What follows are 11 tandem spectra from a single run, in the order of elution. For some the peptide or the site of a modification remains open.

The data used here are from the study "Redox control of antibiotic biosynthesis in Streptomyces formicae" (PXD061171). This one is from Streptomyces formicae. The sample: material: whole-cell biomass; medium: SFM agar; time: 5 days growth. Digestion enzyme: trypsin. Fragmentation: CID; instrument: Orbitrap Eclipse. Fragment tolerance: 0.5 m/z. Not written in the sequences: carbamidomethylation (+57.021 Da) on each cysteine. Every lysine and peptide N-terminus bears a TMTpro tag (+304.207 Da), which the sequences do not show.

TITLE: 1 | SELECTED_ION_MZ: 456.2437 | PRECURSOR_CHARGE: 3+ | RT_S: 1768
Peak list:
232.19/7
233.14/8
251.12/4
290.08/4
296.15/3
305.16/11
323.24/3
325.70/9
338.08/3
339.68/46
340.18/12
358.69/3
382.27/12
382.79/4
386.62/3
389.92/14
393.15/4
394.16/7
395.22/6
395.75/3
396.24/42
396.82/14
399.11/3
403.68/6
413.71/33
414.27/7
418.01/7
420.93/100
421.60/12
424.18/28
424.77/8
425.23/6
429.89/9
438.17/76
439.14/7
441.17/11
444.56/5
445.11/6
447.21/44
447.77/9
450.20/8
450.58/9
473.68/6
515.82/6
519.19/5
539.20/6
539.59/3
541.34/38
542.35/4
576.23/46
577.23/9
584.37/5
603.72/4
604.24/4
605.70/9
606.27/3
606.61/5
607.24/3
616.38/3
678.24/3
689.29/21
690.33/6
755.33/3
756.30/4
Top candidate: VHHLGGGDRD
How sure: 70%
Runners-up: other (30%)
Labelled peaks: 339.68 = b3²⁺ | 576.23 = y6 | 396.24 = b4²⁺ | 541.34 = b2 | 413.71 = y8²⁺ | 689.29 = y7 | 577.23 = y6 isotope | 450.58 = p-H2O³⁺ | 424.77 = b5²⁺ | 690.33 = y7 isotope | 519.19 = y5 | 290.08 = y2 | 542.35 = b2 isotope

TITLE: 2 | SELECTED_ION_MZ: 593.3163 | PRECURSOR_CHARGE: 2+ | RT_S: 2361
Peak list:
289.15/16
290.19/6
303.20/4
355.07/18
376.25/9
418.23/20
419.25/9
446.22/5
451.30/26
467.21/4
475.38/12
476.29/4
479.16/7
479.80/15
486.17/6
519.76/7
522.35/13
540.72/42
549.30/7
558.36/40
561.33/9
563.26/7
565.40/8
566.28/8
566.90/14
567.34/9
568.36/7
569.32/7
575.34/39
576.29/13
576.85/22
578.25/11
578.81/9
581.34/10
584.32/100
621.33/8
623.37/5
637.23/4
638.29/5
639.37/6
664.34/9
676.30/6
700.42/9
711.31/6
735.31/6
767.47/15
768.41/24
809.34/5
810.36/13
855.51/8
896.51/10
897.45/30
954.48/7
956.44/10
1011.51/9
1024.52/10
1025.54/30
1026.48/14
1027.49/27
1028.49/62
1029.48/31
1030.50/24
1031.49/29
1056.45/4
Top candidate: not identified

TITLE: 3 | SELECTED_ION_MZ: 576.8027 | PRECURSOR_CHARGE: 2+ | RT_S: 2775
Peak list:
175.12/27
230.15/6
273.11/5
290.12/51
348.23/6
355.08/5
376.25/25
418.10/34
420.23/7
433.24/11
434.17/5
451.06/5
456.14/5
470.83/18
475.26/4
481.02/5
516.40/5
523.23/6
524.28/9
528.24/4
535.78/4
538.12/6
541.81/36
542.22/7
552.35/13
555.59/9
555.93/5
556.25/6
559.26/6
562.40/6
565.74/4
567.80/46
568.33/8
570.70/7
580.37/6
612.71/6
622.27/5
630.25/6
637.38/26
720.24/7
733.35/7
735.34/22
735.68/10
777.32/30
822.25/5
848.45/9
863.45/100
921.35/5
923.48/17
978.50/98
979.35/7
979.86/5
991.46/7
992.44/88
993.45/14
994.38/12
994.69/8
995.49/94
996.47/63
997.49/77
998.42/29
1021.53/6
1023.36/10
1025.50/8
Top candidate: AGFGPEDR
How sure: 75%
Runners-up: other (25%)
Labelled peaks: 863.45 = b6 | 978.50 = b7 | 290.12 = y2 | 567.80 = p-H2O²⁺ | 777.32 = y7 | 175.12 = y1 | 637.38 = b4 | 376.25 = b1 | 552.35 = a3 | 433.24 = b2 | 979.35 = b7 isotope | 720.24 = y6 | 348.23 = a1 | 580.37 = b3 | 556.25 = y5-NH3 | 562.40 = b3-H2O | 273.11 = y2-NH3

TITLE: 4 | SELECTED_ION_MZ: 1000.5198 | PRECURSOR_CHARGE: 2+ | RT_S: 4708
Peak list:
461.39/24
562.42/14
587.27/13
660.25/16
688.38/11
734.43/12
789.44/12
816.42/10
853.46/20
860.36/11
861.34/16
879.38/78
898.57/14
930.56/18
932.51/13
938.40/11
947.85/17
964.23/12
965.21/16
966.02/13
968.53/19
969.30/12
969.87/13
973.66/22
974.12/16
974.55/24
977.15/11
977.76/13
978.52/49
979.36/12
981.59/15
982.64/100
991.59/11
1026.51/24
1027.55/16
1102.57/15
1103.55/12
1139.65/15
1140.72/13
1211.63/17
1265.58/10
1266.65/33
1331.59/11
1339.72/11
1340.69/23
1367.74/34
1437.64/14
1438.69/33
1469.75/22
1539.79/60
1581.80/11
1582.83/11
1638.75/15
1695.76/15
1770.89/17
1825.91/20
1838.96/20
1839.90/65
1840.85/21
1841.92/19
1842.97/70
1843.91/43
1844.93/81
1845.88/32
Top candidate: unknown

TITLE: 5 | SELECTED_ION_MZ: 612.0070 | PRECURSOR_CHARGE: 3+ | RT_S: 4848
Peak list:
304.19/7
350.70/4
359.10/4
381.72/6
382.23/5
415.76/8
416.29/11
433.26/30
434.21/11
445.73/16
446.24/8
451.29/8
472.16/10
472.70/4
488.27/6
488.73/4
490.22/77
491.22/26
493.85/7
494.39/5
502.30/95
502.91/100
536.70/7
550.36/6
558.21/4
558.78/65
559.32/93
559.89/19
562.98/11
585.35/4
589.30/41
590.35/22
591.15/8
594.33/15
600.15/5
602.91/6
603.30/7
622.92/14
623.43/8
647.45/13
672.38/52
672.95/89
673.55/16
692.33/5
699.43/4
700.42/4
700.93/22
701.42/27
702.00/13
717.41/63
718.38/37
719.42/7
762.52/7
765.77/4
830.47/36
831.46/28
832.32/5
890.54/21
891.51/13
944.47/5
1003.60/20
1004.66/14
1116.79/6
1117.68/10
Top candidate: unidentified

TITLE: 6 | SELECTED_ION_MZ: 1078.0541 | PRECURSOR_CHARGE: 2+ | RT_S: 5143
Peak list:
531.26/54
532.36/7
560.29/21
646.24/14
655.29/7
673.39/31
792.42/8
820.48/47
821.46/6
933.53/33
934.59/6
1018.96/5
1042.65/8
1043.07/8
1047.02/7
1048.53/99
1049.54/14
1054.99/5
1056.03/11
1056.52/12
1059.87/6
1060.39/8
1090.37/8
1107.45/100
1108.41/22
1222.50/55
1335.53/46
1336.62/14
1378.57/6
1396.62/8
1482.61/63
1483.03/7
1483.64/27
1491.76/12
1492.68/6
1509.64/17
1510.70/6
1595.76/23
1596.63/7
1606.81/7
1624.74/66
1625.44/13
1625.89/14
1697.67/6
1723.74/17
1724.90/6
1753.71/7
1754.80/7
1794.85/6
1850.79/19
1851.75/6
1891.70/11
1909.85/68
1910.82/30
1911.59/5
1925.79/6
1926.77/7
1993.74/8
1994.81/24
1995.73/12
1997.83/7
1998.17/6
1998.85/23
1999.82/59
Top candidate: not identified

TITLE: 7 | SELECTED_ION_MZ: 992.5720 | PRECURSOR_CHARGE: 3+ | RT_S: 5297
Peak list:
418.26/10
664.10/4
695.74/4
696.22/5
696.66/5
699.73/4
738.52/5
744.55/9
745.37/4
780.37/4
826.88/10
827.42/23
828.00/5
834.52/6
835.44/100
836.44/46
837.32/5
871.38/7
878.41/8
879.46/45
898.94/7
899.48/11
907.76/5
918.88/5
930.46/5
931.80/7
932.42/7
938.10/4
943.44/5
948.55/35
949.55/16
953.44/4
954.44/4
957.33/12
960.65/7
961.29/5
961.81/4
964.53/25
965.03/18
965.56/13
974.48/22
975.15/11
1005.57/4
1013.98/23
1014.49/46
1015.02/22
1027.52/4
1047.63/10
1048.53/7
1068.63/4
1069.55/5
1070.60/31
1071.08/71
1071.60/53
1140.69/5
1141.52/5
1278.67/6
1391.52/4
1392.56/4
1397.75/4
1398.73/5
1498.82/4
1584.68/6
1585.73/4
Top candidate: not identified

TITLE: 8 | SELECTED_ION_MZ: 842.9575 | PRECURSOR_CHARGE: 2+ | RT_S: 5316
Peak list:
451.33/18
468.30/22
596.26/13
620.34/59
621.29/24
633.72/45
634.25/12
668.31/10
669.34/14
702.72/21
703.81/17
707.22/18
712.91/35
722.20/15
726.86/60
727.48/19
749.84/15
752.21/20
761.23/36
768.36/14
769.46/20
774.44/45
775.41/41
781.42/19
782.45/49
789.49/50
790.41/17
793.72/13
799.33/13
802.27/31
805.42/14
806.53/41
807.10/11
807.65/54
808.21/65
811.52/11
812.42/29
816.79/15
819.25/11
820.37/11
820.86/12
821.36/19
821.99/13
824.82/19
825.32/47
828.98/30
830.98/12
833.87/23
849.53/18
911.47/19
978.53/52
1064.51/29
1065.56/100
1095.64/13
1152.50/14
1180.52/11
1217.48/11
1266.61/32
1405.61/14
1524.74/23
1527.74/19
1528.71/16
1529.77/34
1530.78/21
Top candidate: unknown

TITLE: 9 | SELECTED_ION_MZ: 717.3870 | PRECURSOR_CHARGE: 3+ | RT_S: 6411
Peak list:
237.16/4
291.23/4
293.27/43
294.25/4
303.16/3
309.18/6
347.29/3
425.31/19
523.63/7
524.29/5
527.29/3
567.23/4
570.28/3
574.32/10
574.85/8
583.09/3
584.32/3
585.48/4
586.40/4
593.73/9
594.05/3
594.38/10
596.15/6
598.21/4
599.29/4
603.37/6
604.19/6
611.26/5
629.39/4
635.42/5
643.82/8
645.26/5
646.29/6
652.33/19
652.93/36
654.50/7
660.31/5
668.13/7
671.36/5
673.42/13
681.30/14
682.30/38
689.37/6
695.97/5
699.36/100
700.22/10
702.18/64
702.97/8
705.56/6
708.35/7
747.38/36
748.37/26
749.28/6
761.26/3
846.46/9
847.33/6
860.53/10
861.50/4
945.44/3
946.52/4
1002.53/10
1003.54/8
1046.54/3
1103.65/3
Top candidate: no reliable match

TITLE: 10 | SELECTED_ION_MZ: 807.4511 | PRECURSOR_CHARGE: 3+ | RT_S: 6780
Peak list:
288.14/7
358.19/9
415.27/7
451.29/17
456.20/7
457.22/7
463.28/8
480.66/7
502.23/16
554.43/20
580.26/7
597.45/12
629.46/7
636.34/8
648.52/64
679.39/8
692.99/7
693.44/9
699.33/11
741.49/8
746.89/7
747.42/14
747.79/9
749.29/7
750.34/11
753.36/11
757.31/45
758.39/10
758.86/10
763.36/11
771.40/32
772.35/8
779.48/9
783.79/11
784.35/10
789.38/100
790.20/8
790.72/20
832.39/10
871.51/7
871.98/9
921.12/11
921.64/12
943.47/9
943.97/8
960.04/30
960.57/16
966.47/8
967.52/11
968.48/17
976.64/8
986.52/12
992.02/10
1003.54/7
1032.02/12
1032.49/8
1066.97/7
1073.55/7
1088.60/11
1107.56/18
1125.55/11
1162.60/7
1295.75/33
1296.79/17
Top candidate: no confident match

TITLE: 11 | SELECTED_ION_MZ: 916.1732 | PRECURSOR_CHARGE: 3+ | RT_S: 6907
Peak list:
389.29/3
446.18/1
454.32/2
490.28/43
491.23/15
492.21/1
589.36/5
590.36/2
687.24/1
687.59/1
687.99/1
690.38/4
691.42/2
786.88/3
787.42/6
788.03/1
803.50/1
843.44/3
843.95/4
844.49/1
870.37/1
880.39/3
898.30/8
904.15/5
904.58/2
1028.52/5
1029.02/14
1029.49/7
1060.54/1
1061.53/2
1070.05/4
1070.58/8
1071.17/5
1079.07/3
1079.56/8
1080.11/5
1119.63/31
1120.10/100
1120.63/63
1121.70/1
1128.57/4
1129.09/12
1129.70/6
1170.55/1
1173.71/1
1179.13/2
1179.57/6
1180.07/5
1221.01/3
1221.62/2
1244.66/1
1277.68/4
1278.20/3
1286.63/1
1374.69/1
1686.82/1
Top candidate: unassigned